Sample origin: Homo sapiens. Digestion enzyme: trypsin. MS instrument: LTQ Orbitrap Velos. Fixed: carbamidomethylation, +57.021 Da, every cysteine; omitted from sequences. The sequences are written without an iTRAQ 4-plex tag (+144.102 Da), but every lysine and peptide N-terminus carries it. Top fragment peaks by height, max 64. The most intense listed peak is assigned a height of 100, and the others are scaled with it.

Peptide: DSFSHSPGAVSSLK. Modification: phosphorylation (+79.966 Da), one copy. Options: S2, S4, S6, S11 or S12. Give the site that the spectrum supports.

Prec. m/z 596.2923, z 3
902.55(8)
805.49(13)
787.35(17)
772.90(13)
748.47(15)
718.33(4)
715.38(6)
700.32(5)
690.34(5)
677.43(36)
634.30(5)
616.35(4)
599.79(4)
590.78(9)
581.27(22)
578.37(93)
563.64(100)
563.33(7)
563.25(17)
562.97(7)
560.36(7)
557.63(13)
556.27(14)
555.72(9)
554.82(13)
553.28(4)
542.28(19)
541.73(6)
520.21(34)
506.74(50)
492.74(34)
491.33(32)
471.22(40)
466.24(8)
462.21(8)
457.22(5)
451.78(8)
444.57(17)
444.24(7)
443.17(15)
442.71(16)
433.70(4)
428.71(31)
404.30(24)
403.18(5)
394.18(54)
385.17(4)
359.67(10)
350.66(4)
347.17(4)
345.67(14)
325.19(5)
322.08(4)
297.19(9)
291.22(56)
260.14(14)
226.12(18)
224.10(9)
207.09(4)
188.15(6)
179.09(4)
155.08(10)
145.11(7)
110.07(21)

b5 2+ at 359.67, b4 at 581.27 and b5 at 718.33: consistent with S6, not with S4. With the modification on S6 there is a fit to b2 at 347.17, b5 2+ at 359.67 and b4 at 581.27; with it on S2 there is not. The ions b8 2+ at 520.21, y4 at 578.37 and y5 at 677.43 fit S6 and not S11. The site is S6, and the peptide is written DSFSHS(ph)PGAVSSLK.

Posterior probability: 99%
Peak identities: 110.07 -> imm(H), 145.11 -> intact tag, 155.08 -> internal PG, 226.12 -> internal PGA, 260.14 -> b1, 291.22 -> y1, 322.08 -> internal S(ph)PG, 325.19 -> internal PGAV, 347.17 -> b2, 350.66 -> b5-H2O 2+, 359.67 -> b5 2+, 394.18 -> b6-H3PO4 2+, 404.30 -> y2, 442.71 -> b7-H3PO4 2+, 443.17 -> b6 2+, 451.78 -> y8 2+, 466.24 -> a3, 471.22 -> b8-H3PO4 2+, 491.33 -> y3, 506.74 -> b9-H3PO4 2+, 520.21 -> b8 2+, 553.28 -> a4, 554.82 -> y10-H3PO4 2+, 555.72 -> b9 2+, 556.27 -> b10-H3PO4 2+, 560.36 -> y4-H2O, 563.64 -> prec-H3PO4 3+, 578.37 -> y4, 581.27 -> b4, 599.79 -> b11-H3PO4 2+, 677.43 -> y5, 690.34 -> a5, 700.32 -> b5-H2O, 715.38 -> y13-H3PO4 2+, 718.33 -> b5, 748.47 -> y6, 787.35 -> b6-H3PO4, 805.49 -> y7, 902.55 -> y8